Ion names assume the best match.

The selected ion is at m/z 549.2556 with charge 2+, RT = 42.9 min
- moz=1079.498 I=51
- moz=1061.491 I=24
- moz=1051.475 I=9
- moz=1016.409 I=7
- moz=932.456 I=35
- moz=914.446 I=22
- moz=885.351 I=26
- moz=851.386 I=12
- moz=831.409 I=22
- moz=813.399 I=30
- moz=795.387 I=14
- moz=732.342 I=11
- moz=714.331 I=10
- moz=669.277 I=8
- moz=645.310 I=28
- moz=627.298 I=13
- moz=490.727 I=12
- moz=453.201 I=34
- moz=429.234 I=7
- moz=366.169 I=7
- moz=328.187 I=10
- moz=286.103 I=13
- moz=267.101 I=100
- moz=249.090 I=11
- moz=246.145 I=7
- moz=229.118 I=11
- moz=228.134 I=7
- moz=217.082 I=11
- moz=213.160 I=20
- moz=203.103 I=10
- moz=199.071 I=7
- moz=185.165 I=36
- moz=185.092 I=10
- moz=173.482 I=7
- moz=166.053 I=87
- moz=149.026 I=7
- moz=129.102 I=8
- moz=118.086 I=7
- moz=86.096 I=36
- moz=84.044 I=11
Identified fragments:
y1+	166.05
y2+	267.10
y3+	366.17
y4+	453.20
y6+	669.28
y8+	885.35
b2+	213.16
b3+	328.19
b4+	429.23
b6+	645.31
b7+	732.34
b8+	831.41
b9+	932.46
y2-CH4SO+	203.10
y2-H2O+	249.09
b6-H2O+	627.30
b7-H2O+	714.33
b8-H2O+	813.40
b9-H2O+	914.45
a2+	185.17
internal-DT-H2O	199.07
internal-DT	217.08
internal-LD	229.12
immonium E-H2O	84.04
immonium L/I	86.10
Call: VLDTSESVTM(+15.99)
P(correct): 99%
Modified residues: oxidation on M10
Formula: C44H76N10O20S
Monoisotopic mass: 1096.4958 Da
Error: +0.8 ppm
Bond coverage: 7 of 9
Protein: Collagen alpha-2(VI) chain (COL6A2, P12110)
Protein positions: 50-59
Residues whose order the peaks leave open: V1-L2, S5-E6

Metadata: This one is from Homo sapiens. Which protease was used? None; the peptides were measured undigested. Note that the instrument was Orbitrap Fusion.